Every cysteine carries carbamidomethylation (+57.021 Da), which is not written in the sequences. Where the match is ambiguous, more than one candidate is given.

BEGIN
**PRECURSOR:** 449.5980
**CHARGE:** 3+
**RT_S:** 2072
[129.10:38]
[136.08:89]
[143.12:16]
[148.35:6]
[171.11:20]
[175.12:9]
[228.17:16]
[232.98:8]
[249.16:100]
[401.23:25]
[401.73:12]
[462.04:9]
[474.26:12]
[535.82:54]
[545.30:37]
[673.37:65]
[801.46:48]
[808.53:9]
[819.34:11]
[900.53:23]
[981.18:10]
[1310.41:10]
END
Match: YIGIVKQAGLER
Reliability: 0.99
PTMs: none
Calculated mass: 1345.7718 Da
Mass error: +0.3 ppm
Bond coverage: 7 of 11
Protein: Heterogeneous nuclear ribonucleoprotein F (HNRNPF, P52597)
Species: Homo sapiens
Neutral mass: 1345.772 Da
Peak labels: 175.12 is y1+; 474.26 is y4+; 545.30 is y5+; 673.37 is y6+; 801.46 is y7+; 401.23 is y7++; 900.53 is y8+; 535.82 is y10++; 249.16 is a2+; 143.12 is internal-IG-CO; 171.11 is internal-IG; 228.17 is internal-VK; 136.08 is Y immonium

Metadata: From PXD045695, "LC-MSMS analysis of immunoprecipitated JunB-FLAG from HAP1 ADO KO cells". Biological source: Homo sapiens. Conditions of this sample: strain: HAP1; material: cells; genotype: ADO knockout, transfected with JUNB-FLAG plasmid; health: chronic myelogenous leukemia derived cell line; treatment: non-targeting control siRNA; dose: 25 nM siRNA; medium: IMDM; extract: JUNB-FLAG immunoprecipitation (Flag-Trap), Arg-C digest. The peptide ions were fragmented by HCD; the mass spectrometer was Orbitrap Eclipse.